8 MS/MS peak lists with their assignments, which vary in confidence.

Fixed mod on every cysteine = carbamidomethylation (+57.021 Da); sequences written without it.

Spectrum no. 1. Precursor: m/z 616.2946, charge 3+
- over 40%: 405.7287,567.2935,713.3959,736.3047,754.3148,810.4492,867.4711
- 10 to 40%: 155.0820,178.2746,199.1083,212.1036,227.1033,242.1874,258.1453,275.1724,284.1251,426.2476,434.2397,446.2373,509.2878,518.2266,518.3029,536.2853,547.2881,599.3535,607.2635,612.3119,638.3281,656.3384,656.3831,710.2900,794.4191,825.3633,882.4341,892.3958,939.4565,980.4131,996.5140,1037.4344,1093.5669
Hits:
1) RSS[Phospho]ITEPEGPGGPNIQK (low)
2) RS[Phospho]SITEPEGPGGPNIQK (low)
The fragments leave the site open.
Fragment annotation (first sequence):
ion	m/z
GP internal	155.0820
EP-CO internal	199.1083
PN internal	212.1036
EP internal	227.1033
y2-NH3	258.1453
y2	275.1724
PEG internal	284.1251
y8(2+)	405.7287
b4-H3PO4	426.2476
y9(2+)	434.2397
PGGPNI internal	536.2853
y11(2+)	547.2881
y5	599.3535
b5-H2O	607.2635
b6-H3PO4	656.3384
y7	713.3959
b6-H2O	736.3047
b6	754.3148
y8	810.4492
y9	867.4711
b8-H3PO4	882.4341
b9-H3PO4	939.4565
b8	980.4131
y10	996.5140
b9	1037.4344
y11	1093.5669

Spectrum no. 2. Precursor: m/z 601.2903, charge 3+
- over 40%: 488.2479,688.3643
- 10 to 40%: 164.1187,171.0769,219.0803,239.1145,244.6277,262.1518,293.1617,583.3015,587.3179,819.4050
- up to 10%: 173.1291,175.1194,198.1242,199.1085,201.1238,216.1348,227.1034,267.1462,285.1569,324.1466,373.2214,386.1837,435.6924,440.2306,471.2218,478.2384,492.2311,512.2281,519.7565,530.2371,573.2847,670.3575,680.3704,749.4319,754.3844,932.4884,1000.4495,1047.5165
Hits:
1) KSS[Phospho]PFKDLMTVPESR (high)
2) KS[Phospho]SPFKDLMTVPESR (very low)
The fragments leave the site open.
PTMs: phosphorylation on S3; Calculated mass: 1800.8481 Da; Share of listed intensity explained: 65%
Fragment annotation (first sequence):
ion	m/z
TV-CO internal	173.1291
y1	175.1194
b2-H2O	198.1242
b2-NH3	199.1085
TV internal	201.1238
b2	216.1348
PE internal	227.1034
y4(2+)	244.6277
y2	262.1518
b3-H3PO4	285.1569
PFK internal	373.2214
b7(2+)	435.6924
y4-NH3	471.2218
y4	488.2479
b8(2+)	492.2311
y5	587.3179
y6-H2O	670.3575
y6	688.3643
y7	819.4050
y8	932.4884
y9	1047.5165

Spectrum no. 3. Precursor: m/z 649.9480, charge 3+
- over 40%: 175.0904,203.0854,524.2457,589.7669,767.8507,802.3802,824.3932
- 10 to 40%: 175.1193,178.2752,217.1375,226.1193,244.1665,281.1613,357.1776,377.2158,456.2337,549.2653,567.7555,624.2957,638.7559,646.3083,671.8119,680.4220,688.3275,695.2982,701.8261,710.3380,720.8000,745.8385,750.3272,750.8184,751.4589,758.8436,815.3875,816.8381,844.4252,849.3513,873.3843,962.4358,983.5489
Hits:
1) AMLDQLMGTS[Phospho]RDGDTTR (moderate)
2) AMLDQLMGT[Phospho]SRDGDTTR (very low)
The fragments leave the site open.
Fragment annotation (first sequence):
ion	m/z
a2	175.0904
y1	175.1193
b2	203.0854
LDQ internal	357.1776
y3	377.2158
y10-H3PO4(2+)	524.2457
y5	549.2653
y11-H3PO4(2+)	589.7669
y11(2+)	638.7559
y12-H3PO4(2+)	646.3083
y12(2+)	695.2982
y13-H3PO4(2+)	710.3380
y13-H2O(2+)	750.3272
y13-NH3(2+)	750.8184
y14-H3PO4(2+)	767.8507
y7-H2O	802.3802
y14(2+)	816.8381
y15-H3PO4(2+)	824.3932
y15(2+)	873.3843

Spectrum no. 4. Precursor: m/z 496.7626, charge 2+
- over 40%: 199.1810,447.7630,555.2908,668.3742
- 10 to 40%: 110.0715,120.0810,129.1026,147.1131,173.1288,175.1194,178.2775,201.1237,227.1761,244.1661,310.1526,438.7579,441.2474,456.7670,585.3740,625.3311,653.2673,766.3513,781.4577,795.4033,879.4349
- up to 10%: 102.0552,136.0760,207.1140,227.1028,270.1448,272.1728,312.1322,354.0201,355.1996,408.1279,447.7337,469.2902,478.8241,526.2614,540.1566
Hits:
1) LLINS[Phospho]QPK (very high)
PTMs: phosphorylation on S5; Calculated mass: 991.5103 Da; Share of listed intensity explained: 51%
Fragment annotation:
ion	m/z
y1-H2O	129.1026
y1	147.1131
a2	199.1810
b2	227.1761
y2	244.1661
y3-NH3	355.1996
y4-H3PO4	441.2474
y5-H3PO4	555.2908
y5	653.2673
y6-H3PO4	668.3742
y6	766.3513
y7-H3PO4	781.4577
y7	879.4349

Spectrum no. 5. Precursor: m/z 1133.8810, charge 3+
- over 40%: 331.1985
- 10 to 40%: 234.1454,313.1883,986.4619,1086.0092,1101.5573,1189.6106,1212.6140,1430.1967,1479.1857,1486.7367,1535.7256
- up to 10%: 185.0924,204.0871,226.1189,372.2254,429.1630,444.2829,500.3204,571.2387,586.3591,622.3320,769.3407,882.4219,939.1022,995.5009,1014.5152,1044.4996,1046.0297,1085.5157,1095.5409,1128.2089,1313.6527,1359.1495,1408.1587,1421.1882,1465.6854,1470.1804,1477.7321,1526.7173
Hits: unknown

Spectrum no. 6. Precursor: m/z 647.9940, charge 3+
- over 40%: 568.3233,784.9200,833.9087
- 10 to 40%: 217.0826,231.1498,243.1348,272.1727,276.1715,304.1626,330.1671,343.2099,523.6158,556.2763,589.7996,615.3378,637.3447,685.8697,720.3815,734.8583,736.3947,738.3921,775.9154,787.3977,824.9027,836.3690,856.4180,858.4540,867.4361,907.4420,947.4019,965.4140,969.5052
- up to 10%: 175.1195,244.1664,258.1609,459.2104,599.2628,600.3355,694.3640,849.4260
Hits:
1) KFPTTATKIS[Phospho]PKEEER (very high)
PTMs: phosphorylation on S10; Calculated mass: 1940.9609 Da; Share of listed intensity explained: 51%
Fragment annotation:
ion	m/z
y1	175.1195
b2-H2O	258.1609
b2	276.1715
y2	304.1626
y14(3+)	556.2763
PTTATK internal	600.3355
prec-H3PO4(3+)	615.3378
y12-H3PO4(2+)	685.8697
y12(2+)	734.8583
y13-H3PO4(2+)	736.3947
y14-H3PO4(2+)	784.9200
y6	787.3977
y14-H2O(2+)	824.9027
y14(2+)	833.9087
y7-H3PO4	856.4180
y15(2+)	907.4420
y8-H3PO4	969.5052

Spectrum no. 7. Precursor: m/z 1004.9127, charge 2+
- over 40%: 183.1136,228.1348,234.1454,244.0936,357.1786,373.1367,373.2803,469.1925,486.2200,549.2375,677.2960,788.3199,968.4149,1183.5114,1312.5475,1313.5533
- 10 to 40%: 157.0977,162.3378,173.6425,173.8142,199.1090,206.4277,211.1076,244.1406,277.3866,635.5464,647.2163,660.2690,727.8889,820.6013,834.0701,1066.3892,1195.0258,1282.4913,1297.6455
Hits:
1) INEELESQYQQS[Phospho]MDSK (high)
2) INEELESQYQQSMDS[Phospho]K (very low)
The fragments leave the site open.
PTMs: phosphorylation on S12; Calculated mass: 2007.8133 Da; Share of listed intensity explained: 61%
Fragment annotation (first sequence):
ion	m/z
b2-NH3	211.1076
b2	228.1348
y2	234.1454
NE internal	244.0936
b3	357.1786
NEE internal	373.1367
b4-NH3	469.1925
b4	486.2200
y5-H3PO4	549.2375
y5	647.2163
y6-H3PO4	677.2960
y8-H3PO4	968.4149
y8	1066.3892
y10-H3PO4	1183.5114
y11-H3PO4	1312.5475
y11-H3PO4 13C	1313.5533

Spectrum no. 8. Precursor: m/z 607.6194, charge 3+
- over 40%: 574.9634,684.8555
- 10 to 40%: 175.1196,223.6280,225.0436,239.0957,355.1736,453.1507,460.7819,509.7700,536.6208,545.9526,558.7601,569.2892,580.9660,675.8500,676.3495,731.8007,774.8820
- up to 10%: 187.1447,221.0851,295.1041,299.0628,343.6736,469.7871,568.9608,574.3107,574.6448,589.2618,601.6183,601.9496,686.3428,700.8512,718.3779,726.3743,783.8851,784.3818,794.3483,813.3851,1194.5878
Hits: no peptide assigned

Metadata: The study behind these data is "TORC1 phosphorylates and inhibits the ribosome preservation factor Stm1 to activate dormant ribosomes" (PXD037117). The study's record names Saccharomyces cerevisiae and Homo sapiens. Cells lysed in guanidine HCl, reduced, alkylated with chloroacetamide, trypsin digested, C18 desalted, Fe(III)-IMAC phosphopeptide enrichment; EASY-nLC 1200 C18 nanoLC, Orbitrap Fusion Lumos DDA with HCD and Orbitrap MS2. Acquisition was done on Orbitrap Fusion Lumos.